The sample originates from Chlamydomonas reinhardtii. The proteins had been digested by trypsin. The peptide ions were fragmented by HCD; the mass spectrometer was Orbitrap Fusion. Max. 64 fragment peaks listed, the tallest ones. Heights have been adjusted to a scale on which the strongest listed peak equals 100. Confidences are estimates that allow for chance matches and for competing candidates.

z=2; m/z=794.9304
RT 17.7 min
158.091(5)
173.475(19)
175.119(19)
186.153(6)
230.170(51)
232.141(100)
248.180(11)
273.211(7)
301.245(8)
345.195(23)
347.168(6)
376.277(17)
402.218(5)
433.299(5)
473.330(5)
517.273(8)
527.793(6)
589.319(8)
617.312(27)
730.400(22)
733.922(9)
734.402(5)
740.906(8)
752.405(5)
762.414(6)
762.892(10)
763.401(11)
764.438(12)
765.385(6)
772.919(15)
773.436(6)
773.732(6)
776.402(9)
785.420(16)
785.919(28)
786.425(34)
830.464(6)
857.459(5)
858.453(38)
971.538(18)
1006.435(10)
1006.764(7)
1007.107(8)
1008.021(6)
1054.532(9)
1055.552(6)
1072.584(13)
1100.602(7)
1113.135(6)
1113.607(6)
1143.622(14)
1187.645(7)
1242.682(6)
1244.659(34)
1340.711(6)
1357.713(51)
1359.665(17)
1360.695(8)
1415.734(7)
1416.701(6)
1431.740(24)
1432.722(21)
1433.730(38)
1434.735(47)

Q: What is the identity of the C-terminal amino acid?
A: R (arginine).

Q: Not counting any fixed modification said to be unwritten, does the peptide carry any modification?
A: Yep: a TMT 6/10/11-plex tag on the N-terminus.

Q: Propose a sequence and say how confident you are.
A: [TMT6plex]-DGSQLQLTAVDGR
Probability correct: 99%

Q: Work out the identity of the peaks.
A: y1-NH3 = 158.091, y1 = 175.119, intact tag = 230.170, y2 = 232.141, b1 = 345.195, y3 = 347.168, b2 = 402.218, y5 = 517.273, b4 = 617.312, b5 = 730.400, precursor-H2O 2+ = 785.919, precursor-NH3 2+ = 786.425, b6 = 858.453, b7 = 971.538, b8-NH3 = 1055.552, b8 = 1072.584, y10 = 1100.602, b9 = 1143.622, y11 = 1187.645, b10 = 1242.682, y12 = 1244.659, b11 = 1357.713

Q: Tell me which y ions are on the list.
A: y1, y2, y3, y5, y10, y11 and y12.

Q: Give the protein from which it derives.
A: AAA+ ATPase domain-containing protein (CHLRE_12g485800v5, A8IL08), residues 153 to 165.

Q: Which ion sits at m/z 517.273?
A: It is y5 at m/z 517.273: the last 5 residues (AVDGR), charge 1+.